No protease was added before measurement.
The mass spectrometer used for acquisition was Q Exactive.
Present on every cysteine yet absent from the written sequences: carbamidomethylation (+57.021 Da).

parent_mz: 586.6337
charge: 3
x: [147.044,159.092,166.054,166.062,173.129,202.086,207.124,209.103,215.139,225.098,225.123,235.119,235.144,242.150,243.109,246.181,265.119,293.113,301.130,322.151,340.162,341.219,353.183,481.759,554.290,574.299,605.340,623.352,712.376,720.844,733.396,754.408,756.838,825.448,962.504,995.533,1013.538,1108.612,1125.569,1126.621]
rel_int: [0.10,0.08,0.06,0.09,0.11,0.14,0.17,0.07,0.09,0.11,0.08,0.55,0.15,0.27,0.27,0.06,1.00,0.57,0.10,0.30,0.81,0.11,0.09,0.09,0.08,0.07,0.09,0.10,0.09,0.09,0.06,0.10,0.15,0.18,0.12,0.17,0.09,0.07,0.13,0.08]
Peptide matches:
- YELQVYHASITLPHS, 99%
Molecular formula: C81H120N20O24
Monoisotopic mass: 1756.8784 Da
Mass error: +0.5 ppm
Cleavages seen: 8 of 14
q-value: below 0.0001
Protein's organism: Mus musculus
Precursor neutral mass: 1756.879 Da
Identified fragments: 243.11 y2 +HS; 340.16 y3 +P; 554.29 y5 +TL; 754.41 y7 +SI; 825.45 y8 +A; 962.50 y9 +H; 481.76 y9++; 1125.57 y10 +Y; 733.40 y13++ +LQV; 293.11 b2 +YE; 225.10 y2-H2O; 322.15 y3-H2O; 265.12 a2; 207.12 internal PH-CO; 209.10 internal HA; 215.14 internal IT; 235.12 internal PH; 242.15 internal LQ; 301.13 internal YH; 341.22 internal LQV